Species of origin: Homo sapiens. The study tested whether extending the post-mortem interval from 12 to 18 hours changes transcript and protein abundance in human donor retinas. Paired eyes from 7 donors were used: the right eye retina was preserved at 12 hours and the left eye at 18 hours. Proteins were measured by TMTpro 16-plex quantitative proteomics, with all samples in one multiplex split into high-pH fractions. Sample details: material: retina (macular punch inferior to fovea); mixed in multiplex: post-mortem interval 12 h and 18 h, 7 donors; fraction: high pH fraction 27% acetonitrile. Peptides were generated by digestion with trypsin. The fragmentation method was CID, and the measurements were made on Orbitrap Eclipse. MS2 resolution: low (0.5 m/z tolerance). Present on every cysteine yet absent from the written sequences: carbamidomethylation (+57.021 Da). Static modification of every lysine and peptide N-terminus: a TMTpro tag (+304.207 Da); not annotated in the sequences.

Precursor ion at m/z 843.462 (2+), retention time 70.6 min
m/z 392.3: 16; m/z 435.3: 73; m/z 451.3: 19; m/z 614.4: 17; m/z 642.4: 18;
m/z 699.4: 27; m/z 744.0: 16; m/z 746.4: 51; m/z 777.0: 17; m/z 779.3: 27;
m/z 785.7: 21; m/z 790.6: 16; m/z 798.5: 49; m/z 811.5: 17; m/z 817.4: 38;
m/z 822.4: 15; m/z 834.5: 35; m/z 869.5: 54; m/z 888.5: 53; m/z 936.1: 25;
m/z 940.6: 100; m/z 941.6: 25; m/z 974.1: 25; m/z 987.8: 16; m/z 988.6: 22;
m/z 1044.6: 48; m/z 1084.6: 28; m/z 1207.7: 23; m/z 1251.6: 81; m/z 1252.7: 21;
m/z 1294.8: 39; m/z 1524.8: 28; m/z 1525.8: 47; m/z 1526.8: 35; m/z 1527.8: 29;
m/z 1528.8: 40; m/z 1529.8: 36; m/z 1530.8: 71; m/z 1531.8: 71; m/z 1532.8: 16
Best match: SSYGVAAPVDFLR
P(correct): 99%
Alternatives: none
Modified residues: only the fixed ones; Chemical formula: C71[13C]7H121N17[15N]2O22; Backbone bonds with an ion: 8 of 12; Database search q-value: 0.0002; From protein: Membrane-associated phosphatidylinositol transfer protein 1 (PITPNM1, O00562); Position in protein: 1190-1202
Fragment assignments: 392.3 -> b1, 435.3 -> y3, 451.3 -> a2, 614.4 -> a3, 642.4 -> b3, 699.4 -> b4, 746.4 -> y6, 798.5 -> b5, 817.4 -> y7, 834.5 -> p-H2O++, 869.5 -> b6, 888.5 -> y8, 940.6 -> b7, 941.6 -> b7 isotope, 987.8 -> y9, 1044.6 -> y10, 1207.7 -> y11, 1251.6 -> b10, 1252.7 -> b10 isotope, 1294.8 -> y12